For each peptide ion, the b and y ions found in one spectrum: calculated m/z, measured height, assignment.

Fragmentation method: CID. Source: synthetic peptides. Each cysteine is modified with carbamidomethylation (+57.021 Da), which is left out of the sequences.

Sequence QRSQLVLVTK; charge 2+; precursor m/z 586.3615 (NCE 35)
924.562  100 (b8); 825.494  67 (b7); 712.410  52 (b6); 248.160  42 (y2); 1025.610  36 (b9);
460.313  27 (y4); 347.229  24 (y3); 413.251  22 (b7²⁺); 513.309  18 (b9²⁺); 559.381  17 (y5);
613.342  13 (b5); 1043.657  9 (y9); 356.709  9 (b6²⁺); 462.785  8 (b8²⁺); 887.556  8 (y8);
522.332  7 (y9²⁺); 500.258  6 (b4); 672.465  4 (y6); 285.167  4 (b2); 444.282  2 (y8²⁺);
372.199  2 (b3); 800.524  1 (y7); 307.174  1 (b5²⁺); 280.194  1 (y5²⁺); 336.736  1 (y6²⁺);
400.766  1 (y7²⁺)

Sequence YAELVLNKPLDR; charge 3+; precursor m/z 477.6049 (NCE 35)
634.372  100 (y11²⁺); 534.332  71 (y9²⁺); 235.108  71 (b2); 500.283  56 (y4); 364.150  24 (b3);
371.714  23 (y6²⁺); 576.303  16 (b5); 742.421  9 (y6); 466.266  9 (b8²⁺); 250.645  8 (y4²⁺);
628.378  7 (y5); 628.848  7 (b11²⁺); 175.119  6 (y1); 598.854  6 (y10²⁺); 314.692  6 (y5²⁺);
689.387  5 (b6); 403.230  3 (y3); 855.505  2 (y7); 803.430  2 (b7); 931.525  2 (b8);
290.146  1 (y2); 514.792  1 (b9²⁺); 954.573  1 (y8); 477.790  1 (y8²⁺); 145.577  1 (y2²⁺);
571.334  1 (b10²⁺); 202.119  1 (y3²⁺); 1067.657  1 (y9)

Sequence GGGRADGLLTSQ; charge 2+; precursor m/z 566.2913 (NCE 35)
797.426  100 (b9); 898.474  71 (b10); 684.342  55 (b8); 985.506  47 (b11); 234.108  37 (y2);
448.240  33 (y4); 335.156  30 (y3); 514.237  15 (b6); 449.741  11 (b10²⁺); 493.257  11 (b11²⁺);
537.781  7 (y11²⁺); 618.346  6 (y6); 399.210  5 (b5); 399.217  5 (b9²⁺); 509.270  3 (y10²⁺);
733.373  3 (y7); 480.759  2 (y9²⁺); 328.173  2 (b4); 804.410  1 (y8); 286.133  1 (b7²⁺);
571.258  1 (b7); 960.511  1 (y9); 1017.532  1 (y10); 172.072  1 (b3)

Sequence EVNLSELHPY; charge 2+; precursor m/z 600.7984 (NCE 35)
745.352  100 (y6); 658.320  35 (y5); 416.193  33 (y3); 510.261  24 (b9²⁺); 972.479  23 (y8);
529.277  20 (y4); 279.134  13 (y2); 486.743  11 (y8²⁺); 456.245  11 (b4); 858.436  9 (y7);
785.404  9 (b7); 922.463  7 (b8); 343.161  7 (b3); 1019.516  5 (b9); 543.277  5 (b5);
229.118  4 (b2); 182.081  3 (y1); 672.320  3 (b6); 536.277  1 (y9²⁺); 461.735  1 (b8²⁺);
373.179  1 (y6²⁺)

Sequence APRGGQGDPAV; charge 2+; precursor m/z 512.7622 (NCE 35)
739.348  100 (b8); 454.223  98 (b10²⁺); 286.176  59 (y3); 169.097  11 (b2); 418.704  9 (b9²⁺);
567.300  5 (b6); 370.178  4 (b8²⁺); 907.438  3 (b10); 624.321  2 (b7); 401.203  2 (y4);
325.198  2 (b3); 477.244  2 (y10²⁺); 189.123  2 (y2); 700.326  1 (y8); 458.225  1 (y5);
836.401  1 (b9); 439.241  1 (b5); 284.154  1 (b6²⁺); 856.427  1 (y9); 586.283  1 (y6);
382.220  1 (b4); 643.305  1 (y7); 953.480  1 (y10)

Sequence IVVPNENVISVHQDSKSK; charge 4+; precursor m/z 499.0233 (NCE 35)
564.804  100 (y10²⁺); 508.262  37 (y9²⁺); 766.409  26 (b7); 213.160  25 (b2); 614.338  24 (y11²⁺);
376.872  20 (y10³⁺); 671.360  17 (y12²⁺); 312.228  17 (b3); 490.923  14 (y13³⁺); 865.478  10 (b8);
447.909  9 (y12³⁺); 464.746  6 (y8²⁺); 415.212  4 (y7²⁺); 652.366  4 (b6); 409.895  4 (y11³⁺);
627.334  4 (y17³⁺); 449.272  4 (y4); 523.324  4 (b5); 225.140  3 (y4²⁺); 841.429  3 (y15²⁺);
692.357  2 (y6); 528.937  2 (y14³⁺); 772.907  2 (b14²⁺); 409.281  2 (b4); 339.177  1 (y9³⁺);
735.881  1 (y13²⁺); 362.240  1 (y3); 310.166  1 (y8³⁺); 234.145  1 (y2); 282.653  1 (y5²⁺);
587.316  1 (b16³⁺); 346.682  1 (y6²⁺); 792.902  1 (y14²⁺); 564.299  1 (y5); 651.364  1 (b12²⁺);
715.394  1 (b13²⁺); 829.416  1 (y7); 277.144  1 (y7³⁺); 147.113  1 (y1); 816.423  1 (b15²⁺);
880.471  1 (b16²⁺); 1065.594  1 (b10); 928.485  1 (y8); 978.562  1 (b9); 150.429  1 (y4³⁺);
940.497  1 (y17²⁺); 890.963  1 (y16²⁺)

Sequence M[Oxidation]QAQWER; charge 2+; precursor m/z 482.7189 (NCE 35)
689.337  100 (y5); 618.299  47 (y4); 490.241  33 (y3); 276.101  32 (b2); 347.138  26 (b3);
304.162  19 (y2); 475.197  16 (b4); 175.119  13 (y1); 790.319  9 (b6); 661.276  8 (b5);
817.395  5 (y6); 409.201  1 (y6²⁺); 309.653  1 (y4²⁺); 345.172  1 (y5²⁺)

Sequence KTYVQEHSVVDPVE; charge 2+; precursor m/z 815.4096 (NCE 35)
741.883  100 (b13²⁺); 1286.638  96 (b11); 1171.611  48 (b10); 344.182  38 (y3); 643.822  24 (b11²⁺);
459.209  19 (y4); 1072.542  16 (b9); 692.349  15 (b12²⁺); 886.442  10 (b7); 973.474  6 (b8);
881.436  6 (y8); 749.383  6 (b6); 586.309  6 (b10²⁺); 1010.479  5 (y9); 744.377  4 (y7);
558.277  3 (y5); 1138.537  3 (y10); 620.340  3 (b5); 657.345  3 (y6); 1501.717  3 (y13);
751.362  2 (y13²⁺); 1237.606  2 (y11); 536.775  2 (b9²⁺); 1400.669  2 (y12); 247.129  2 (y2);
492.282  2 (b4); 441.222  1 (y8²⁺); 487.241  1 (b8²⁺); 393.213  1 (b3); 443.725  1 (b7²⁺);
700.838  1 (y12²⁺); 1383.690  1 (b12); 569.772  1 (y10²⁺); 619.307  1 (y11²⁺); 1482.759  1 (b13);
230.150  1 (b2)

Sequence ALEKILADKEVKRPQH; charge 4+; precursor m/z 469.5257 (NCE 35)
564.325  100 (y14³⁺); 604.331  34 (y10²⁺); 521.311  30 (y13³⁺); 602.019  26 (y15³⁺); 511.299  21 (y8²⁺);
717.415  20 (y12²⁺); 341.202  16 (y8³⁺); 382.730  15 (y6²⁺); 660.873  15 (y11²⁺); 568.812  14 (y9²⁺);
574.009  14 (b15³⁺); 447.251  11 (y7²⁺); 556.322  11 (b10²⁺); 185.128  9 (b2); 537.289  8 (y4);
605.856  7 (b11²⁺); 555.350  6 (b5); 403.223  6 (y10³⁺); 156.077  5 (y1); 854.498  5 (b8);
478.612  5 (y12³⁺); 440.918  5 (y11³⁺); 379.544  4 (y9³⁺); 668.434  4 (b6); 381.188  4 (y3);
371.217  4 (b10³⁺); 781.462  3 (y13²⁺); 498.972  3 (b13³⁺); 665.384  3 (y5); 764.453  2 (y6);
739.471  2 (b7); 370.239  2 (b7²⁺); 314.171  2 (b3); 893.495  2 (y7); 333.196  1 (y5²⁺);
531.323  1 (b14³⁺); 269.148  1 (y4²⁺); 298.503  1 (y7³⁺); 334.721  1 (b6²⁺); 255.489  1 (y6³⁺);
982.593  1 (b9); 404.240  1 (b11³⁺); 845.984  1 (y14²⁺); 796.480  1 (b14²⁺); 328.203  1 (b9³⁺);
1021.590  1 (y8); 278.179  1 (b5²⁺); 1136.617  1 (y9); 284.135  1 (y2); 1210.704  1 (b11);
191.098  1 (y3²⁺)

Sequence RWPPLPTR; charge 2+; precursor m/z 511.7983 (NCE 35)
680.409  100 (y6); 866.488  75 (y7); 650.377  60 (b5); 848.478  29 (b7); 175.119  25 (y1);
343.188  25 (b2); 340.708  13 (y6²⁺); 583.356  12 (y5); 373.219  11 (y3); 486.303  9 (y4);
433.748  8 (y7²⁺); 440.240  4 (b3); 269.150  3 (b4²⁺); 537.293  3 (b4); 374.219  3 (b6²⁺);
276.167  3 (y2); 747.430  3 (b6); 292.182  2 (y5²⁺); 243.655  2 (y4²⁺); 325.692  1 (b5²⁺)

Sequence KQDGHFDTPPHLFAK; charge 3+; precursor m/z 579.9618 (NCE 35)
562.262  100 (b10²⁺); 796.386  56 (b14²⁺); 455.761  52 (y8²⁺); 405.237  45 (y7²⁺); 805.392  42 (y14²⁺);
566.268  40 (b5); 414.685  36 (b7²⁺); 809.467  35 (y7); 712.414  31 (y6); 465.209  29 (b8²⁺);
741.362  23 (y13²⁺); 828.363  22 (b7); 910.515  17 (y8); 513.736  15 (b9²⁺); 683.849  14 (y12²⁺);
929.411  12 (b8); 713.337  11 (b6); 372.188  9 (b3); 760.868  9 (b13²⁺); 478.302  8 (y4);
1026.464  7 (b9); 357.172  7 (b6²⁺); 1025.542  7 (y9); 356.711  7 (y6²⁺); 687.333  7 (b12²⁺);
630.791  7 (b11²⁺); 615.361  6 (y5); 655.338  6 (y11²⁺); 365.218  6 (y3); 429.209  5 (b4);
586.809  4 (y10²⁺); 218.150  3 (y2); 257.161  3 (b2); 308.184  3 (y5²⁺); 283.638  2 (b5²⁺);
215.108  2 (b4²⁺); 1172.610  2 (y10); 183.113  1 (y3²⁺)

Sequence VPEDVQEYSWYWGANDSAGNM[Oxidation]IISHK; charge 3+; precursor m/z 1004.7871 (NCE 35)
986.509  100 (y9); 983.449  52 (y17²⁺); 960.431  28 (b8); 915.472  23 (y8); 1286.582  10 (y22²⁺);
858.450  10 (y7); 1188.568  9 (y11); 1173.018  9 (y20²⁺); 1237.047  9 (y21²⁺); 1396.606  8 (b11);
1108.497  8 (y19²⁺); 1430.669  7 (y14); 1026.965  7 (y18²⁺); 797.368  7 (b7); 715.838  7 (y14²⁺);
1433.624  7 (b25²⁺); 1302.611  6 (y12); 808.878  5 (y15²⁺); 597.372  5 (y5); 1073.541  5 (y10);
371.204  5 (y3); 1233.542  5 (b10); 537.274  4 (y10²⁺); 687.328  4 (y13²⁺); 668.325  4 (b6);
441.198  4 (b4); 540.266  4 (b5); 458.239  3 (y8²⁺); 1616.749  3 (y15); 594.788  3 (y11²⁺);
1373.648  3 (y13); 484.288  3 (y4); 1457.143  3 (y25²⁺); 744.407  3 (y6); 429.729  2 (y7²⁺);
1939.813  2 (b16); 651.809  2 (y12²⁺); 326.171  2 (b3); 1047.463  2 (b9); 1582.685  1 (b12);
1639.706  1 (b13); 299.190  1 (y5²⁺); 284.172  1 (y2); 1824.786  1 (b15)

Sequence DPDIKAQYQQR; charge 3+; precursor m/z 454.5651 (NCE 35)
575.304  100 (y9²⁺); 517.791  15 (y8²⁺); 461.249  11 (y7²⁺); 594.288  10 (b10²⁺); 594.299  10 (y4);
213.087  7 (b2); 328.114  7 (b3); 431.236  7 (y3); 303.178  5 (y2); 441.198  5 (b4);
397.201  4 (y6²⁺); 297.653  4 (y4²⁺); 623.831  3 (y10²⁺); 793.395  3 (y6); 384.698  2 (b7²⁺);
216.122  2 (y3²⁺); 530.259  2 (b9²⁺); 768.389  1 (b7); 175.119  1 (y1); 722.358  1 (y5);
640.330  1 (b6); 466.230  1 (b8²⁺); 361.683  1 (y5²⁺); 569.293  1 (b5); 320.669  1 (b6²⁺);
931.452  1 (b8); 285.150  1 (b5²⁺); 152.092  1 (y2²⁺); 1059.510  1 (b9)

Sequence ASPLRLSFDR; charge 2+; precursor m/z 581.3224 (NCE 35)
987.526  100 (b9); 175.119  20 (y1); 637.330  19 (y5); 502.288  19 (y8²⁺); 524.246  15 (y4);
525.314  9 (b5); 638.398  5 (b6); 872.499  5 (b8); 437.214  3 (y3); 725.430  3 (b7);
545.804  3 (y9²⁺); 397.219  2 (y6²⁺); 290.146  1 (y2); 319.169  1 (y5²⁺); 263.161  1 (b5²⁺);
369.213  1 (b4); 256.129  1 (b3); 1003.568  1 (y8); 906.516  1 (y7); 363.219  1 (b7²⁺);
1090.600  1 (y9); 793.432  1 (y6)